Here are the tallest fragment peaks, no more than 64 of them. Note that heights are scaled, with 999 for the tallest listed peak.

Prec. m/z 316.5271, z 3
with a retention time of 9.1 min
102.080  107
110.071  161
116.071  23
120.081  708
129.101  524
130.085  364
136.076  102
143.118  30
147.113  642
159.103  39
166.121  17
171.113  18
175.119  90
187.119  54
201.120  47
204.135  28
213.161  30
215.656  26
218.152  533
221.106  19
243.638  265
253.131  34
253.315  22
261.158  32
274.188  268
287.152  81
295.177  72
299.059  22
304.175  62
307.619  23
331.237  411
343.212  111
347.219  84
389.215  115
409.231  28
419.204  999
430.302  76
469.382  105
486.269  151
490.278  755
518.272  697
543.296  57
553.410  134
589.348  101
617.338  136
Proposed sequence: FRDVVLAK
Estimated confidence: 0.99
Could also be: none close
Formula: C44H74N12O11
Precursor mass error: -0.6 ppm
Share of listed intensity explained: 74%
Cleavages seen: 6 of 7
Residues the ladder does not order: F1-R2
What each peak is:
419.20 b3
490.28 a4
120.08 Imm-F
518.27 b4
147.11 y1
218.15 y2
129.10 y1-18
331.24 y3
130.09 y1-17
617.34 b5
589.35 a5
287.15 b2-17
430.30 y4
304.18 b2
201.12 y2-17
213.16 int VL
215.66 y4(2+)
166.12 y3(2+)

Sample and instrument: The digestion used trypsin.